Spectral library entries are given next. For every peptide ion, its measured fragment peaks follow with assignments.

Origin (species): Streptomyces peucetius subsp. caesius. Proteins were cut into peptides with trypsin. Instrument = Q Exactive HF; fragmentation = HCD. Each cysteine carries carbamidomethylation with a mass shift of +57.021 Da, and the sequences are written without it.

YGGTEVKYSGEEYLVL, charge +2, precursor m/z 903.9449
129.103 0.142
136.076 1.000 = imm. Y
159.092 0.056
175.119 0.088
183.150 0.034
185.165 0.122
187.072 0.050 = GE internal
193.098 0.031 = a2
201.124 0.032
213.088 0.032
213.160 0.091 = y2-H2O
214.119 0.032
221.092 0.101 = b2
231.170 0.188 = y2
247.108 0.042
249.159 0.076 = YL-CO internal
265.118 0.052 = EY-CO internal
277.156 0.061 = YL internal
278.113 0.049 = b3
288.203 0.043
293.113 0.060 = EY internal
304.162 0.038
316.116 0.034 = GEE internal
327.131 0.037
361.151 0.053 = b4-H2O
472.183 0.051
490.190 0.054 = b5-H2O
508.202 0.055 = b5
562.252 0.032
565.261 0.058
566.207 0.032
579.279 0.039 = a6
586.266 0.040 = b11++
589.261 0.073 = b6-H2O
607.273 0.089 = b6
636.790 0.035
641.784 0.058 = b12-H2O++
650.789 0.142 = b12++
694.304 0.128
709.815 0.048
718.326 0.070
723.318 0.038 = b13-H2O++
732.317 0.047 = b13++
735.367 0.071 = b7
736.354 0.031
793.373 0.052
857.369 0.100
880.419 0.035 = b8-H2O
898.436 0.076 = b8
899.424 0.036
956.435 0.041
970.456 0.075
978.461 0.044
985.460 0.051 = b9
1042.487 0.040 = b10
1069.524 0.044
1137.502 0.040
1171.528 0.085 = b11
1282.564 0.061 = b12-H2O
1300.572 0.391 = b12
1435.725 0.047
1445.626 0.034 = b13-H2O
1463.642 0.170 = b13
1576.721 0.051 = b14
How sure: near certain

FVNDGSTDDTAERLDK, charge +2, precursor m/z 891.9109
129.103 0.095 = y1-H2O
130.087 0.088 = y1-NH3
147.113 0.072 = y1
219.149 1.000 = a2
230.077 0.208 = ND internal
247.144 0.414 = b2
272.172 0.081
287.098 0.085 = NDG internal
301.516 0.123
345.499 0.065
354.159 0.057
361.188 0.070 = b3
374.132 0.077 = NDGS internal
402.235 0.117
476.214 0.107 = b4
507.401 0.056
531.326 0.169 = y4
606.320 0.075
654.306 0.158 = y12++
654.808 0.174 = y12++ M+1
711.823 0.125 = y13++
731.398 0.103 = y6
736.396 0.218
760.337 0.097 = y14-NH3++
768.844 0.179 = y14++
801.359 0.056
832.451 0.288 = y7
833.469 0.087
874.416 0.080
883.423 0.146
893.539 0.998
947.469 0.252 = y8
1062.507 0.130 = y9
1161.504 0.080
1163.548 0.279 = y10
1250.578 0.142 = y11
1307.608 0.331 = y12
1422.632 0.181 = y13
1536.682 0.304 = y14
1537.664 0.177
1637.674 0.072
How sure: near certain

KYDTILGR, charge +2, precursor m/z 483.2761
70.066 0.101
72.082 0.084
74.061 0.103 = imm. T
84.045 0.038
84.081 1.000 = imm. K-NH3
84.090 0.018
85.065 0.030
86.097 0.147 = imm. L/I
101.108 0.063 = a1
102.056 0.025
102.092 0.031
112.076 0.043
120.081 0.026
129.103 0.747
130.087 0.204
136.076 0.078 = imm. Y
141.066 0.037
143.118 0.029
157.097 0.091
158.092 0.045 = y1-NH3
159.076 0.018
169.134 0.040
173.128 0.088
175.105 0.128
175.120 0.055 = y1
185.093 0.102
201.123 0.050
203.103 0.090
215.115 0.018 = y2-NH3
215.139 0.026
225.321 0.048
232.140 0.046 = y2
240.133 0.026
247.145 0.090
264.172 0.021 = a2
272.171 0.036
275.138 0.032 = b2-NH3
284.161 0.036
286.139 0.031
292.166 0.027 = b2
301.489 0.020
301.524 0.019
328.199 0.029 = y3-NH3
345.225 0.066 = y3
363.220 0.023
390.165 0.019 = b3-NH3
407.194 0.030 = b3
423.744 0.019
424.230 0.020
438.579 0.032
458.311 0.052 = y4
474.270 0.113 = parent-H2O++
523.804 0.039
529.311 0.045
530.305 0.031
547.338 0.033
559.357 0.269 = y5
565.316 0.025
574.330 0.033
674.266 0.028
674.384 0.341 = y6
837.446 0.273 = y7
847.454 0.032
947.525 0.031
How sure: near certain